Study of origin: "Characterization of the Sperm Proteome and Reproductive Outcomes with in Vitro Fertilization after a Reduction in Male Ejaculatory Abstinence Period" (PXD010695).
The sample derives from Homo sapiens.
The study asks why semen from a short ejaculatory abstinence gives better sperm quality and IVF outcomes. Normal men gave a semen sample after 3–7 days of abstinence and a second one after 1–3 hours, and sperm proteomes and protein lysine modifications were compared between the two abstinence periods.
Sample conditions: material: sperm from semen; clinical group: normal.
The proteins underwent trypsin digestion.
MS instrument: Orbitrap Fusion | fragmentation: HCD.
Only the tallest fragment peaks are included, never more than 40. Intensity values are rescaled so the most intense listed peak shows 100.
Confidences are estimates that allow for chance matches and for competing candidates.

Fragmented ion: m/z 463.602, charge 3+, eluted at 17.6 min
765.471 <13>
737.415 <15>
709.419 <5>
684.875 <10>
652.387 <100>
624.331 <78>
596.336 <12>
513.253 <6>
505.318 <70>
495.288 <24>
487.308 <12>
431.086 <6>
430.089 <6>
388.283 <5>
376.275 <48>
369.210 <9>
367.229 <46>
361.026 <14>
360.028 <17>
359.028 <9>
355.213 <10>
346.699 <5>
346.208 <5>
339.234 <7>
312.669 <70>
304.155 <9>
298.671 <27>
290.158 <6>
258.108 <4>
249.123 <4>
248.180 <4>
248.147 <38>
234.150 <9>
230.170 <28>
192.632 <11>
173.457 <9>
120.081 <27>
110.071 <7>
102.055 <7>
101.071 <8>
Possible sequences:
1. (tmt)-HQEIFEK(tmt), probability 99%
Chemical formula: C58[13C]8H103N13[15N]2O17
Monoisotopic mass: 1387.7865 Da
Matched intensity: 80%
Cleavages seen: 6 of 6
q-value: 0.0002
Protein: Dedicator of cytokinesis protein 1 (DOCK1, Q14185)
Peaks accounted for: imm. Q at 101.071, imm. E at 102.055, imm. H at 110.071, imm. F at 120.081, whole tag at 230.170, b2^2 at 248.147, int. QE at 258.108, b3-NH3^2 at 304.155, b3^2 at 312.669, a1 at 339.234, b1 at 367.229, b4^2 at 369.210, y1 at 376.275, y2-H2O at 487.308, b2 at 495.288, y2 at 505.318, a3 at 596.336, b3 at 624.331, y3 at 652.387, a4 at 709.419, b4 at 737.415, y4 at 765.471